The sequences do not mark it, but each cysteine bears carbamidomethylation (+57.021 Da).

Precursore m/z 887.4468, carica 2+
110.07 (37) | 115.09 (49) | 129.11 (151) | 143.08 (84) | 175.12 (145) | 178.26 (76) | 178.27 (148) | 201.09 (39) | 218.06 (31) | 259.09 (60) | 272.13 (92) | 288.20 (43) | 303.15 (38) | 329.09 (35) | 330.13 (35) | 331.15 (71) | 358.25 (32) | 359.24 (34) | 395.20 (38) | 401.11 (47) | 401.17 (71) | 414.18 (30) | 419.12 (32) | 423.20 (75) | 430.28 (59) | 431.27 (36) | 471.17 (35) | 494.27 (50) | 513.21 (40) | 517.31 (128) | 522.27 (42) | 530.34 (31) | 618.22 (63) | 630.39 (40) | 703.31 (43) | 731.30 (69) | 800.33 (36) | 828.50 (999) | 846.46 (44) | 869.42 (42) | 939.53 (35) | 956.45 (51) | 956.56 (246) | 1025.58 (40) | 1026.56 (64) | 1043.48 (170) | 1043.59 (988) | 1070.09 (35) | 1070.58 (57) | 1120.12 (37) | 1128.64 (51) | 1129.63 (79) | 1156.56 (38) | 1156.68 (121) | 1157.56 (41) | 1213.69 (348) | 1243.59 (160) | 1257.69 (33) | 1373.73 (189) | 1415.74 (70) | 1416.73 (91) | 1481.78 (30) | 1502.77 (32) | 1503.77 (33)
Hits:
1. AAEECGISQPTLSAAIR [confident]
Modifications: only the fixed ones | Chemical formula: C73H124N22O27S | Theoretical neutral mass: 1772.8727 Da | Precursor error: +3.6 ppm | Intensity explained: 67% | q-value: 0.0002 | From protein: HTH-type transcriptional regulator TtuA (RHE_CH03860, Q2K3I0) | Species: Rhizobium etli | Residues the ladder does not order: P10-T11
Fragment annotation:
110.07 (37) = n/a | 115.09 (49) = a2 | 129.11 (151) = n/a | 143.08 (84) = b2 | 175.12 (145) = y1 | 178.26 (76) = n/a | 178.27 (148) = n/a | 201.09 (39) = internal-AE | 218.06 (31) = internal-CG | 259.09 (60) = internal-EE | 272.13 (92) = b3 | 288.20 (43) = y2 | 303.15 (38) = n/a | 329.09 (35) = n/a | 330.13 (35) = internal-AEE | 331.15 (71) = internal-CGI | 358.25 (32) = n/a | 359.24 (34) = y3 | 395.20 (38) = n/a | 401.11 (47) = internal-EEC-H2O | 401.17 (71) = b4 | 414.18 (30) = n/a | 419.12 (32) = internal-EEC | 423.20 (75) = n/a | 430.28 (59) = y4 | 431.27 (36) = n/a | 471.17 (35) = n/a | 494.27 (50) = n/a | 513.21 (40) = n/a | 517.31 (128) = y5 | 522.27 (42) = n/a | 530.34 (31) = n/a | 618.22 (63) = b6 | 630.39 (40) = y6 | 703.31 (43) = a7 | 731.30 (69) = b7 | 800.33 (36) = b8-H2O | 828.50 (999) = y8 | 846.46 (44) = n/a | 869.42 (42) = n/a | 939.53 (35) = y9-NH3 | 956.45 (51) = n/a | 956.56 (246) = y9 | 1025.58 (40) = y10-H2O | 1026.56 (64) = y10-NH3 | 1043.48 (170) = n/a | 1043.59 (988) = y10 | 1070.09 (35) = n/a | 1070.58 (57) = n/a | 1120.12 (37) = n/a | 1128.64 (51) = n/a | 1129.63 (79) = n/a | 1156.56 (38) = n/a | 1156.68 (121) = n/a | 1157.56 (41) = n/a | 1213.69 (348) = y12 | 1243.59 (160) = n/a | 1257.69 (33) = n/a | 1373.73 (189) = y13 | 1415.74 (70) = n/a | 1416.73 (91) = n/a | 1481.78 (30) = n/a | 1502.77 (32) = y14 | 1503.77 (33) = y14 M+1

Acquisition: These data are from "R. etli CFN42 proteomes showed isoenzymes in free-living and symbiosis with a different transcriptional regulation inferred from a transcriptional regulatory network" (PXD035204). Organism(s): Rhizobium etli CFN 42. Conditions of this sample: strain: CFN42; material: bacteroids from root nodules; setting: symbiosis with Phaseolus vulgaris; time: 18 days post-inoculation. Proteins were cut into peptides with trypsin. Peptides were fragmented with HCD and the spectra were recorded on LTQ.